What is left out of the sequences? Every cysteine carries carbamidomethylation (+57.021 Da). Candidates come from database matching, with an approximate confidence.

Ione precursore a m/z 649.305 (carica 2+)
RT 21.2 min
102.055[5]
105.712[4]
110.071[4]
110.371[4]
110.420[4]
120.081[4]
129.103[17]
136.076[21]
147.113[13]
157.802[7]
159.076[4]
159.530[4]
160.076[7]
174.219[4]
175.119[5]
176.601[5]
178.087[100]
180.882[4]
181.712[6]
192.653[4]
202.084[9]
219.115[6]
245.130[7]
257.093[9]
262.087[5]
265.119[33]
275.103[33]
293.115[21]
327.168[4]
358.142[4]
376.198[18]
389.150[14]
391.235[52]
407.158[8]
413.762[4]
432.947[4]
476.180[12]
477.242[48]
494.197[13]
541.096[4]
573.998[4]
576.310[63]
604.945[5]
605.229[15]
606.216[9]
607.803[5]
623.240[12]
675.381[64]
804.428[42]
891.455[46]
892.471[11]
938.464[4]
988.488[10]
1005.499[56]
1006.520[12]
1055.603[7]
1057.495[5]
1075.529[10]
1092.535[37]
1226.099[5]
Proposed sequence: [Acetyl]-YSNSEVVTGSGR (confident, 99%)
Molecular formula: C53H84N16O22; Theoretical neutral mass: 1296.5946 Da; Cleavages seen: 9 of 11; Taxon: Homo sapiens
Explained peaks: 102.055 [Imm-E] | 136.076 [Imm-Y] | 159.076 [internal TG] | 175.119 [y1] | 178.087 [a1] | 202.084 [internal SN] | 265.119 [a2] | 275.103 [b2-H2O] | 293.115 [b2] | 376.198 [y4] | 389.150 [b3-H2O] | 407.158 [b3] | 476.180 [b4-H2O] | 477.242 [y5] | 494.197 [b4] | 576.310 [y6] | 605.229 [b5-H2O] | 606.216 [b5-NH3] | 623.240 [b5] | 675.381 [y7] | 804.428 [y8] | 891.455 [y9] | 988.488 [y10-NH3] | 1005.499 [y10] | 1092.535 [y11]

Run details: Taxonomy: Homo sapiens. The protease used was trypsin. The method of fragmentation was HCD.